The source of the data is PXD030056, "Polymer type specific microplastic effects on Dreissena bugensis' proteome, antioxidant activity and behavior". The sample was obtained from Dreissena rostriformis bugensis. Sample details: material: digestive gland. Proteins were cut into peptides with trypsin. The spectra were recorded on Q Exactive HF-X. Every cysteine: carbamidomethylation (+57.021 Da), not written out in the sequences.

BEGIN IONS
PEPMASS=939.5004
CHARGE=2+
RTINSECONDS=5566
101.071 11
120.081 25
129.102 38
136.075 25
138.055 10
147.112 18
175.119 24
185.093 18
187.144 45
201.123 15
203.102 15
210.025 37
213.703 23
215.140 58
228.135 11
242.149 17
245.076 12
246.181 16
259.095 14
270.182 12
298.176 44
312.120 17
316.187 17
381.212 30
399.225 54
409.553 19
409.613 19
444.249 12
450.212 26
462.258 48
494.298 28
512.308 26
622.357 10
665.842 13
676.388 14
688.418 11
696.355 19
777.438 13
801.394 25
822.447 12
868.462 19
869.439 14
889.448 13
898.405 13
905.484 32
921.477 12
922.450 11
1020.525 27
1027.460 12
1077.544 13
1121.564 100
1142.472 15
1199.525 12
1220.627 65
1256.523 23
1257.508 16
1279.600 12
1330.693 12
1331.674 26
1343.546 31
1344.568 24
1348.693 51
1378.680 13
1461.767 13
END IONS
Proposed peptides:
1. TLTTLQVTDQTTISEVK	90%
Mods: none
Chemical formula: C80H140N20O31
Matched intensity: 56%
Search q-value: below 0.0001
Protein match: very-long-chain enoyl-CoA reductase (DPMN_174952, A0A9D4E6Y3)
Residues: 13-29
Measured neutral mass: 1876.986 Da
Marked peaks:
m/z 101.071: Q immonium
m/z 129.102: y1-H2O
m/z 147.112: y1
m/z 185.093: int. TT-H2O
m/z 187.144: a2
m/z 201.123: int. VT
m/z 203.102: int. TT
m/z 215.140: b2
m/z 228.135: int. QV
m/z 242.149: int. LQ
m/z 246.181: y2
m/z 298.176: b3-H2O
m/z 316.187: b3
m/z 399.225: b4-H2O
m/z 444.249: y4-H2O
m/z 462.258: y4
m/z 512.308: b5-H2O
m/z 665.842: y12-H2O²⁺
m/z 676.388: y6
m/z 777.438: y7
m/z 905.484: y8
m/z 1020.525: y9
m/z 1121.564: y10
m/z 1220.627: y11
m/z 1330.693: y12-H2O
m/z 1331.674: y12-NH3
m/z 1348.693: y12
m/z 1461.767: y13